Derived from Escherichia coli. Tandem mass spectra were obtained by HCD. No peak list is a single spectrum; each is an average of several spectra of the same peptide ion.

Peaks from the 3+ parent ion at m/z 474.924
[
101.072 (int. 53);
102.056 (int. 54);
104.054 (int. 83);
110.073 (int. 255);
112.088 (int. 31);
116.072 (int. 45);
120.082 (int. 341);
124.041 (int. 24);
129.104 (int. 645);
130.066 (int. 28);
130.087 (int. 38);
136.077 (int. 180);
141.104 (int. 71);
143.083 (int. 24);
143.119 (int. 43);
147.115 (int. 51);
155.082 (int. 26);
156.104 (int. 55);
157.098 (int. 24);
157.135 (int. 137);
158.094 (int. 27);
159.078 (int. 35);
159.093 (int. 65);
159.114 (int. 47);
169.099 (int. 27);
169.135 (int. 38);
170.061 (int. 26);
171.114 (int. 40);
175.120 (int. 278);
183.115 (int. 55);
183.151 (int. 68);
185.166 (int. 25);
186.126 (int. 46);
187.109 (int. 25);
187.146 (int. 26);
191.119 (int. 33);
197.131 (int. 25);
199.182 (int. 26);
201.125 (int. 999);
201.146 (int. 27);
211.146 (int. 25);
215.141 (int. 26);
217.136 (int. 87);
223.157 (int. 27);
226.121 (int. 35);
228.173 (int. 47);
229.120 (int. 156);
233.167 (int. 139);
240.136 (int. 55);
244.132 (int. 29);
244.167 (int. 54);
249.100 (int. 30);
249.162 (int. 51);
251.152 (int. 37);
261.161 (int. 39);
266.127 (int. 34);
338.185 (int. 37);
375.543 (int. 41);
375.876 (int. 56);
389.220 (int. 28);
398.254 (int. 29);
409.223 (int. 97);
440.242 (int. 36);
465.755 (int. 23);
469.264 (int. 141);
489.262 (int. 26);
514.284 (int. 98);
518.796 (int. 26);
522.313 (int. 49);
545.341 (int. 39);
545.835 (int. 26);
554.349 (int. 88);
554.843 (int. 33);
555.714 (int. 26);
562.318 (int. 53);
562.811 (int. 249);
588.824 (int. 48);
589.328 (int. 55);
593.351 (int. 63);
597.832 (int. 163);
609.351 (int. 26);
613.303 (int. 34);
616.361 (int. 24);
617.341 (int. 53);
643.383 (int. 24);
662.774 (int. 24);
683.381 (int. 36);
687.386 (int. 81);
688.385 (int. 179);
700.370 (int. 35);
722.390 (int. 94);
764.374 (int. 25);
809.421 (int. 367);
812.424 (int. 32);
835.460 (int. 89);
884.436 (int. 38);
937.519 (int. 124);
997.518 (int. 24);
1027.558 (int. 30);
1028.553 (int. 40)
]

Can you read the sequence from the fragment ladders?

The precursor is at m/z 474.924, its charge is 3+, and its neutral mass is 1421.750 Da.

The y ions, taken from the C-terminus, build up from water plus a proton (19.018):
y1 175.120: +156.102 = R
y2 338.185: +163.065 = Y
y3 409.223: +71.038 = A
y4 522.313: +113.090 = L/I
y5 593.351: +71.038 = A
y6 722.390: +129.039 = E
y7 809.421: +87.031 = S
y8 937.519: +128.098 = K
Between the last y ion and the whole peptide (MH+): 485.24 = residues not identified by this step

Putting the steps together: (485.24 Da)KSEALAYR. This is not a full sequence. I and L are not distinguished.

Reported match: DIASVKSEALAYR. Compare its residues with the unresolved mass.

DIASV accounts for the 485.24 gap (calc. 485.249).
Peptide mass: 1421.751 Da (calculated).

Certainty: almost certain, 99%
Labelled peaks:
mz,ion
175.120,y(1)
338.185,y(2)
409.223,y(3)
522.313,y(4)
593.351,y(5)
722.390,y(6)
809.421,y(7)
937.519,y(8)
469.264,y(8)(2+)
518.796,y(9)(2+)
562.318,y(10)(2+)
597.832,y(11)(2+)
229.120,b(2)
158.094,y(1)-NH3
588.824,y(11)-H2O(2+)
683.381,b(7)-H2O
812.424,b(8)-H2O
884.436,b(9)-NH3
201.125,a(2)
102.056,immonium E
112.088,immonium R-NH3
136.077,immonium Y
589.328,y(11)-H2O(2+) iso1